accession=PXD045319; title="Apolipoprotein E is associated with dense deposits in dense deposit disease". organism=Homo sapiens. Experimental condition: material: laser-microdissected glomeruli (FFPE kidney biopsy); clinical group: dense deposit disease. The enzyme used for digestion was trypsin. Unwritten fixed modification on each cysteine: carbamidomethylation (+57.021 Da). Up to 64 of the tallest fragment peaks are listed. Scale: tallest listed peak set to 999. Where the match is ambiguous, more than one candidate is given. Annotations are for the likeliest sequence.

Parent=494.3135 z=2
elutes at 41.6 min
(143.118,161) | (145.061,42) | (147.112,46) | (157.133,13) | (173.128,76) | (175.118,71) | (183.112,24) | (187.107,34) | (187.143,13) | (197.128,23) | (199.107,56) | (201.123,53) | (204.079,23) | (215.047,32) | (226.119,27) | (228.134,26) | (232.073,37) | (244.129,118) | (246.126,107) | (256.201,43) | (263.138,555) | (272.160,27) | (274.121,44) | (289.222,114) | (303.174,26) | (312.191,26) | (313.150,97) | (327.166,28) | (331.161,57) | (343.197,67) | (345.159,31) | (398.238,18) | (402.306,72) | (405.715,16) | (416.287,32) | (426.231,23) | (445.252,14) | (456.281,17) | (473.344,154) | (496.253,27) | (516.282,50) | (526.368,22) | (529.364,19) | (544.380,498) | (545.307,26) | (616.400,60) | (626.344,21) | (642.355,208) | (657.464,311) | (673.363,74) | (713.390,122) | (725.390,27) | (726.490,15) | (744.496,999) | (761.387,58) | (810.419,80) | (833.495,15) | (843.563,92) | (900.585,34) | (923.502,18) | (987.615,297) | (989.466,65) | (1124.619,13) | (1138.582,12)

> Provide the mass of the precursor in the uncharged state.
The expression (m/z − 1.00728) × 2 evaluates to 986.612 Da.

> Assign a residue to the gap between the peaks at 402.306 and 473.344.
With a residue mass of 71.037, alanine (A) matches the gap of 71.038.

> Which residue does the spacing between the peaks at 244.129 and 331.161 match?
The spacing of 87.032 matches serine (S), whose residue mass is 87.032.

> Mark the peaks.
744.496: y7
544.380: y5
657.464: y6
987.615: precursor
473.344: y4
244.129: b3
289.222: y2
313.150: b4-18
843.563: y8
173.128: internal SL-28
402.306: y3
343.197: internal SLAA
331.161: b4
201.123: internal SL
147.112: y1
256.201: internal LK[Methyl]
145.061: b2
187.107: internal VS
900.585: y9
272.160: internal SLA
226.119: b3-18
183.112: internal SL-18
426.231: b5-18
726.490: y7-18

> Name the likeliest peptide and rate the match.
SGVSLAALK[Methyl]K (probable, 85%) or SGVSLAALKK[Methyl] (unlikely, 5%)
Same sequence; the site is what is uncertain.

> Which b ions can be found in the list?
b2, b3 and b4.

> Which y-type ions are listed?
y1, y2, y3, y4, y5, y6, y7, y8 and y9.

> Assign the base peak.
m/z 744.496 is y7: the last 7 residues (SLAALKK), charge 1+.